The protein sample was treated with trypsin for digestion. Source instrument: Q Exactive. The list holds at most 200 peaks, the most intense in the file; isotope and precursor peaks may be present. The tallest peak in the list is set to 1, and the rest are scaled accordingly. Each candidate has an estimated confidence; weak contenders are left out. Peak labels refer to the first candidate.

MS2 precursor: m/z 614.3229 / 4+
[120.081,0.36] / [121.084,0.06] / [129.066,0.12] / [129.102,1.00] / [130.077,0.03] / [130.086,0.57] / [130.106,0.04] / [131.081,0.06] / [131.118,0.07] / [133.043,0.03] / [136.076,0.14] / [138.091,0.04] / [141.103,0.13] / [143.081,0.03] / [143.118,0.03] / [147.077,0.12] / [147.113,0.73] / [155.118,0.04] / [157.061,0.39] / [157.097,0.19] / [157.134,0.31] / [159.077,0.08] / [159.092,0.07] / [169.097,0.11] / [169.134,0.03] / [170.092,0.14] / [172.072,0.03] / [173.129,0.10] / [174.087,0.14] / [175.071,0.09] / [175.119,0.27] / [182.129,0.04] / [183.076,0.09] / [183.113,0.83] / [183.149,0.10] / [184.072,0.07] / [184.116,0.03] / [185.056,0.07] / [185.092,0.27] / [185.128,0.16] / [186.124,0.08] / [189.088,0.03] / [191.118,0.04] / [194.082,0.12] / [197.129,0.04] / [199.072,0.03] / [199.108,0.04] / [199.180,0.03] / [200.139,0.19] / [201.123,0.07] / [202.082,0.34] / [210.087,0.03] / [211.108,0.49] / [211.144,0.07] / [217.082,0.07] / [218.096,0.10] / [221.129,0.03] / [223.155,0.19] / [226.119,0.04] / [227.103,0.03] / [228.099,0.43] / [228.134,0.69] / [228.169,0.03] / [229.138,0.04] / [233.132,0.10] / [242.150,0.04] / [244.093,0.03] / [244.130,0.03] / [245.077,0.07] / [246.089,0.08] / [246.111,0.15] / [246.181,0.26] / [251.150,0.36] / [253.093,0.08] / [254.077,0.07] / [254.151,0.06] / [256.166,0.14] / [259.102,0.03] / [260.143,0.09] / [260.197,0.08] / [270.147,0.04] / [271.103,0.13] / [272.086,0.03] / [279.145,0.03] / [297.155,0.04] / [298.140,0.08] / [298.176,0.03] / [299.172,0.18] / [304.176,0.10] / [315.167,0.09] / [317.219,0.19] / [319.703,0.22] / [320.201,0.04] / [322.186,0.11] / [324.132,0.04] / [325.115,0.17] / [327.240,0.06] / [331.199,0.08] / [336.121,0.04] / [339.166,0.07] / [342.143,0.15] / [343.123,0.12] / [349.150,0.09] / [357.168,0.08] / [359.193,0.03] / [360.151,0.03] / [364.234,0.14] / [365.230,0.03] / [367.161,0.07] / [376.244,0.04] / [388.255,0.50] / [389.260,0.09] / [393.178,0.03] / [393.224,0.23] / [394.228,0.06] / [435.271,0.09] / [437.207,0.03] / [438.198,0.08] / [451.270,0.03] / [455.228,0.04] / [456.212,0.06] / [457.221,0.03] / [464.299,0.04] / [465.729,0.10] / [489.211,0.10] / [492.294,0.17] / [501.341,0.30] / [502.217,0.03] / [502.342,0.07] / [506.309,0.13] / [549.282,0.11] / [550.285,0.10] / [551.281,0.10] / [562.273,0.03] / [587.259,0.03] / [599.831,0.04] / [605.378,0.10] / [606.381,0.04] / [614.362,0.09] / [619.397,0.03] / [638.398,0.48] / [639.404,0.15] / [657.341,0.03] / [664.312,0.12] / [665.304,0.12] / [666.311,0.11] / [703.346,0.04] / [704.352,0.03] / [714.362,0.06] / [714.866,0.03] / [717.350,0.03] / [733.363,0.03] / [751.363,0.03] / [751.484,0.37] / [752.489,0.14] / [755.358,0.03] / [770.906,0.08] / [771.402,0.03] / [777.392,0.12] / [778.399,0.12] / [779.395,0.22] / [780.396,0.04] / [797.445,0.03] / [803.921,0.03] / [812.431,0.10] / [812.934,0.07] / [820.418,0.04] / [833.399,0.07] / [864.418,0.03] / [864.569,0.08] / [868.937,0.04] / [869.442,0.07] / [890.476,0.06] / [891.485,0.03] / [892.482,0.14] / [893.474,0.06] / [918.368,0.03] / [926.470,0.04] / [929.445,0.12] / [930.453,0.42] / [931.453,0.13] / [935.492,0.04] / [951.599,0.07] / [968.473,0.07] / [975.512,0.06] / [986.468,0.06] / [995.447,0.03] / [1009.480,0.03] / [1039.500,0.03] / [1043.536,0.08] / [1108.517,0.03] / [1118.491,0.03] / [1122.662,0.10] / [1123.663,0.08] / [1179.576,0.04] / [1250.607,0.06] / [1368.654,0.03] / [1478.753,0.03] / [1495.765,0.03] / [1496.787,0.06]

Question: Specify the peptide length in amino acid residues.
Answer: 23 residues.

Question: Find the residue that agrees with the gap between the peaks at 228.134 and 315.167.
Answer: A gap of 87.033 fits serine (S), residue mass 87.032.

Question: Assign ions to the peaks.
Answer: 147.113 y1, 246.181 y2, 317.219 y3, 388.255 y4, 501.341 y5, 638.398 y6, 319.703 y6++, 751.484 y7, 376.244 y7++, 864.569 y8, 951.599 y9, 1122.662 y11, 1495.765 y14, 812.431 y15++, 228.134 b2, 315.167 b3, 129.102 y1-H2O, 130.086 y1-NH3, 228.169 y2-H2O, 1478.753 y14-NH3, 803.921 y15-NH3++, 869.442 y16-NH3++, 926.470 y17-NH3++, 211.108 b2-NH3, 297.155 b3-H2O, 298.140 b3-NH3, 455.228 b5-H2O, 456.212 b5-NH3, 968.473 b18-H2O++, 200.139 a2, 228.099 int SSA-H2O, 242.150 int AAV, 246.111 int SSA, 256.166 int IAA, 259.102 int GNS, 299.172 int AIN, 322.186 int HIA, 359.193 int SSAI, 360.151 int NSSA, 364.234 int LLH, 393.224 int HIAA, 435.271 int LHIA, 489.211 int NMKD, 502.217 int KDEE, 130.106 y1-H2O iso1, 229.138 b2 iso1, 320.201 y6++ iso1, 389.260 y4 iso1, 394.228 int HIAA iso1, 502.342 y5 iso1, 639.404 y6 iso1, 752.489 y7 iso1, 812.934 y15++ iso1, 1123.663 y11 iso1

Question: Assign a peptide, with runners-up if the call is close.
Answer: LNSSAINMKDEEGNSLLHIAAVK, probability 0.99
Further peaks fit a co-eluting peptide: STM[Oxidation]ILDIC[Carbamidomethyl]TR/2 at m/z 613.30, with 175.119 y1, 189.088 b2, 336.121 b3, 549.282 y4, 664.312 y5, 777.392 y6, 890.476 y7